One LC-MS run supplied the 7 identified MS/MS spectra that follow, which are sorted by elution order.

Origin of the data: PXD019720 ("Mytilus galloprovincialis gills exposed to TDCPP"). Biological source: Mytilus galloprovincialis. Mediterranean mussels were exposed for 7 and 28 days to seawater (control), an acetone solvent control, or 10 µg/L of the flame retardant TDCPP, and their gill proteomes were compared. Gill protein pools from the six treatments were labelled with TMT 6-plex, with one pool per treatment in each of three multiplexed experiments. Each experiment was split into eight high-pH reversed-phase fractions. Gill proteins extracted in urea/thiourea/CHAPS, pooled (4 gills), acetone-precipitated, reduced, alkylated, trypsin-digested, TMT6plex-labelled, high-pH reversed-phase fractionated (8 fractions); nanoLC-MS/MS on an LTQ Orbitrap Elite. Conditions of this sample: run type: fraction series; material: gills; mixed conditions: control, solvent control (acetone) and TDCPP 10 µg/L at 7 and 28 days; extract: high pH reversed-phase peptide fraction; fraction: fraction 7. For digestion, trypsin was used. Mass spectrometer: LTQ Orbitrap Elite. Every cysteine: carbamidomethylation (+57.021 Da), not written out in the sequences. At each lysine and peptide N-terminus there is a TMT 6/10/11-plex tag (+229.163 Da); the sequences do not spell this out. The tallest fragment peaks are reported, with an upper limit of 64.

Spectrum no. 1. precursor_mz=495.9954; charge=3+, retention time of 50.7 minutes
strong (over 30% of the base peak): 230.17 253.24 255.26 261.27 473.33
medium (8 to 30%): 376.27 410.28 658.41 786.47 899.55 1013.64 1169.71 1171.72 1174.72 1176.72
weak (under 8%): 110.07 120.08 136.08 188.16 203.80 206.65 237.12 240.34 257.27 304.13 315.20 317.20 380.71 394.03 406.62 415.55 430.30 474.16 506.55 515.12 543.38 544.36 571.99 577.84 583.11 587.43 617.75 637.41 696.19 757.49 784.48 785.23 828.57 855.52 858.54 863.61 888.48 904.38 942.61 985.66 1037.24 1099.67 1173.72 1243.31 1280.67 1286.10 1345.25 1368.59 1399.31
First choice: KIQNAPK
Certainty: probable, 90%
Competing matches: n/a
Molecular formula: C59[13C]12H123N14[15N]3O16; Calculated mass: 1484.9647 Da; Precursor error: -0.2 ppm
Interpreted peaks:
mz,ion
230.17,cleaved tag
376.27,y1
473.33,y2
544.36,y3
587.43,b1
658.41,y4
786.47,y5
828.57,b3
899.55,y6
942.61,b4
985.66,a5
1013.64,b5

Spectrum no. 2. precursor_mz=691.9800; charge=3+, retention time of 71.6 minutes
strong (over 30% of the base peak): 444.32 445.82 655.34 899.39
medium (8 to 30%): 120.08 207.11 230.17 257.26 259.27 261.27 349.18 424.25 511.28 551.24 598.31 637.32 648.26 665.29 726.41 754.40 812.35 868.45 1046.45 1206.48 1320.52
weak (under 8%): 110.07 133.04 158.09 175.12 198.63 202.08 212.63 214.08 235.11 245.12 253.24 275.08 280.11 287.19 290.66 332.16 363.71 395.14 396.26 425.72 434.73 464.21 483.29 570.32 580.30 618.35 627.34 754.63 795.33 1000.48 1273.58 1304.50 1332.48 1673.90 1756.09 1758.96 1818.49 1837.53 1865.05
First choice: GHSSGVNCFSFNSDSSR
Certainty: confident, 99%
Competing matches: n/a
Molecular formula: C82[13C]4H129N26[15N]O31S; Calculated mass: 2072.9173 Da; Precursor error: +0.4 ppm; Source protein: Transducin beta-like protein 2 (MGAL_10B073815, A0A8B6FIK6)
Interpreted peaks:
mz,ion
110.07,imm H
120.08,imm F
133.04,imm C(cam)
158.09,y1-NH3
175.12,y1
202.08,NS internal
207.11,FS-CO internal
212.63,b2 2+
230.17,cleaved tag
235.11,FS internal
245.12,y2-NH3
275.08,NC internal
287.19,b1
290.66,b4-H2O 2+
332.16,y3-NH3
349.18,y3
395.14,CFS internal
396.26,a2
424.25,b2
425.72,b7-H2O 2+
434.73,b7 2+
464.21,y4
483.29,a3
511.28,b3
551.24,y5
570.32,a4
580.30,b4-H2O
598.31,b4
627.34,a5
637.32,b5-H2O
648.26,y6-NH3
655.34,b5
665.29,y6
726.41,a6
754.40,b6
795.33,y7-NH3
812.35,y7
868.45,b7
899.39,y8
1046.45,y9
1206.48,y10
1320.52,y11

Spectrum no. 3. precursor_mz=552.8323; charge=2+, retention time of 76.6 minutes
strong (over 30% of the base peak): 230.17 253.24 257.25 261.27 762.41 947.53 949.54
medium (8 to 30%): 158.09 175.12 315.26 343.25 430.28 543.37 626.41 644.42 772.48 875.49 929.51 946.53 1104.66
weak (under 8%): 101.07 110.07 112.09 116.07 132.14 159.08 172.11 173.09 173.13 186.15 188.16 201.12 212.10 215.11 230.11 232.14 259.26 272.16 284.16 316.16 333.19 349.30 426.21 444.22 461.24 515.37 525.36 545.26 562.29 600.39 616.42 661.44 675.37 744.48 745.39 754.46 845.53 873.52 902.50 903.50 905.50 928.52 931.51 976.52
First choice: ISLTQTGR
Certainty: confident, 99%
Competing matches: n/a
Molecular formula: C44[13C]4H86N13[15N]O15; Calculated mass: 1103.6502 Da; Precursor error: -0.1 ppm
Interpreted peaks:
mz,ion
101.07,imm Q
112.09,imm R-NH3
158.09,y1-NH3
175.12,y1
215.11,y2-NH3
230.17,cleaved tag
232.14,y2
315.26,a1
316.16,y3-NH3
333.19,y3
343.25,b1
430.28,b2
444.22,y4-NH3
461.24,y4
515.37,a3
525.36,b3-H2O
543.37,b3
545.26,y5-NH3
562.29,y5
616.42,a4
626.41,b4-H2O
644.42,b4
675.37,y6
744.48,a5
745.39,y7-NH3
754.46,b5-H2O
762.41,y7
772.48,b5
845.53,a6
873.52,b6
1104.66,parent

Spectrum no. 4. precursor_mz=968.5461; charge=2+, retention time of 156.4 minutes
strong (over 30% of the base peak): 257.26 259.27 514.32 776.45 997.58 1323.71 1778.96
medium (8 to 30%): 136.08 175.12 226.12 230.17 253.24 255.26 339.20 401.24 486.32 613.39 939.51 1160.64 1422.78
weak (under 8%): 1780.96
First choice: GNIVYYPQIISVANR
Certainty: probable, 90%
Competing matches: n/a
Molecular formula: C86[13C]4H143N22[15N]O24; Calculated mass: 1935.0781 Da; Precursor error: -0.2 ppm
Interpreted peaks:
mz,ion
136.08,imm Y
175.12,y1
226.12,PQ internal
230.17,cleaved tag
339.20,PQI internal
401.24,b2
486.32,a3
514.32,b3
613.39,b4
776.45,b5
939.51,b6
997.58,y9
1160.64,y10
1323.71,y11
1422.78,y12

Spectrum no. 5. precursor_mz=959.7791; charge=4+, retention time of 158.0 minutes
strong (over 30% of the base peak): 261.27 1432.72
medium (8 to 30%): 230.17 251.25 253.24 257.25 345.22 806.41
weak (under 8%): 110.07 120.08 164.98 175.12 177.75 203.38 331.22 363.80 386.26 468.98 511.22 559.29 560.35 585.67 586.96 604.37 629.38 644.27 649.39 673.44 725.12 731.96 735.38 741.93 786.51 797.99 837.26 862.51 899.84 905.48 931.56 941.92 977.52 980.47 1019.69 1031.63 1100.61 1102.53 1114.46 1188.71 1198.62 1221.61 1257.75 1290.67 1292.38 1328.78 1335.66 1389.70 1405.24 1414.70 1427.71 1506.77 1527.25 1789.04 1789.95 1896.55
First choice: TKQDVLNAVDNVQYKPGGTTNVAGAFDAVR
Certainty: probable, 90%
Competing matches: n/a
Molecular formula: C160[13C]12H278N43[15N]3O52; Calculated mass: 3835.0837 Da; Precursor error: +0.9 ppm; Source protein: Collagen, type VI, alpha (MGAL_10B022863, A0A8B6H779)
Interpreted peaks:
mz,ion
120.08,imm F
175.12,y1
230.17,cleaved tag
331.22,b1
345.22,y3
629.38,b7 2+
649.39,QYK internal
735.38,y7
806.41,y8
905.48,y9
931.56,b4
1221.61,y12
1257.75,b7
1328.78,b8
1335.66,y14
1414.70,y15-H2O
1432.72,y15

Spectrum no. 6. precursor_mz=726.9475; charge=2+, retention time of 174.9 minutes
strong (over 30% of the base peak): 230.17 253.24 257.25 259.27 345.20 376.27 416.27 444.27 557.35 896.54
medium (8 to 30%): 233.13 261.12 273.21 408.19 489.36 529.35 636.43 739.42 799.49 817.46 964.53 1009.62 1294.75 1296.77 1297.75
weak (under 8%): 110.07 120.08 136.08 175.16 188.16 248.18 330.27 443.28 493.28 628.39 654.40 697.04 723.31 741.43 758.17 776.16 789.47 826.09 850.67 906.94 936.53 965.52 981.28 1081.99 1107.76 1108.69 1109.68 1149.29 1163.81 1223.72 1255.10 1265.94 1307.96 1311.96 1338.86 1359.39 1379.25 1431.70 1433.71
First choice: DVLPYFLK
Certainty: probable, 85%
Competing matches: DVLPYFIK - unlikely, 5%; DVIPYFLK - unlikely, 5%
Molecular formula: C66[13C]8H115N11[15N]2O16; Calculated mass: 1451.8794 Da; Precursor error: +0.7 ppm
Interpreted peaks under the best match:
mz,ion
120.08,imm F
136.08,imm Y
230.17,cleaved tag
233.13,PY-CO internal
261.12,PY internal
345.20,b1
376.27,y1
408.19,PYF internal
416.27,a2
444.27,b2
489.36,y2
529.35,a3
557.35,b3
636.43,y3
654.40,b4
789.47,a5
799.49,y4
817.46,b5
896.54,y5
936.53,a6
964.53,b6
1108.69,y7
1109.68,y7 isotope

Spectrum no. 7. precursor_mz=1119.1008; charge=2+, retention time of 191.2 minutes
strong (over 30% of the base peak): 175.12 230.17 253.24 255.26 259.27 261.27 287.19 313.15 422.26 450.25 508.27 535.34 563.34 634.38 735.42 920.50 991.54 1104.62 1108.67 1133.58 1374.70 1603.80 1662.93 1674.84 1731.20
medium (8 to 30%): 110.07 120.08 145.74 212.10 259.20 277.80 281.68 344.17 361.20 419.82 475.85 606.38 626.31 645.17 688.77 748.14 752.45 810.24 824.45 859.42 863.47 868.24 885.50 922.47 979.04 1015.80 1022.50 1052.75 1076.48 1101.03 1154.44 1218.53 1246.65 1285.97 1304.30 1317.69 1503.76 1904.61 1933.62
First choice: GYIATQGALPNTVVDFWR
Certainty: confident, 99%
Competing matches: n/a
Molecular formula: C101[13C]4H158N25[15N]O28; Calculated mass: 2236.1843 Da; Precursor error: +1.2 ppm; Source protein: protein-tyrosine-phosphatase (MGAL_10B073962, A0A8B6CWI5)
Interpreted peaks:
mz,ion
120.08,imm F
175.12,y1
212.10,PN internal
230.17,cleaved tag
259.20,a1
287.19,b1
313.15,PNT internal
344.17,y2-NH3
361.20,y2
422.26,a2
450.25,b2
508.27,y3
535.34,a3
563.34,b3
606.38,a4
626.31,PNTVVD internal
634.38,b4
735.42,b5
863.47,b6
920.50,b7
922.47,y7
991.54,b8
1104.62,b9
1133.58,y9
1246.65,y10
1317.69,y11
1374.70,y12
1603.80,y14
1674.84,y15